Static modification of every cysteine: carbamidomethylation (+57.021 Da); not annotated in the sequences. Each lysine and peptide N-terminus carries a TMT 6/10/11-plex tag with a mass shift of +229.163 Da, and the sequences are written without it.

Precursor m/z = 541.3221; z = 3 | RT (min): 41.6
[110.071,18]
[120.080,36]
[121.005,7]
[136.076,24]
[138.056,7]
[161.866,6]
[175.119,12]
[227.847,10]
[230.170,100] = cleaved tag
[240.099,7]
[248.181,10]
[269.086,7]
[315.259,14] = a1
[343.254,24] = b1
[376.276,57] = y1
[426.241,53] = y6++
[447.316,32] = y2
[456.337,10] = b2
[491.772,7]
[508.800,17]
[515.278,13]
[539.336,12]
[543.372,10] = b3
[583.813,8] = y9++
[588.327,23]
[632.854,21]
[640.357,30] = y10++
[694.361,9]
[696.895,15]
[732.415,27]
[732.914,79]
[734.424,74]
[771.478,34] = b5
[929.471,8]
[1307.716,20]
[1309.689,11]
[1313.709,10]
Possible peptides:
1. IISVELPGDAK and a sodium ion in place of a proton (+21.982 Da), position not fixed by the fragments: 90%
Protein: Reelin (RELN, P78509)
Taxon: Homo sapiens

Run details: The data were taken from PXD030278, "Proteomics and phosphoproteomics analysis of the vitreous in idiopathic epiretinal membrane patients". Sample organism: Homo sapiens. The sample: material: vitreous humor. Proteolytic enzyme: trypsin. Acquired on Orbitrap Exploris 480 with HCD.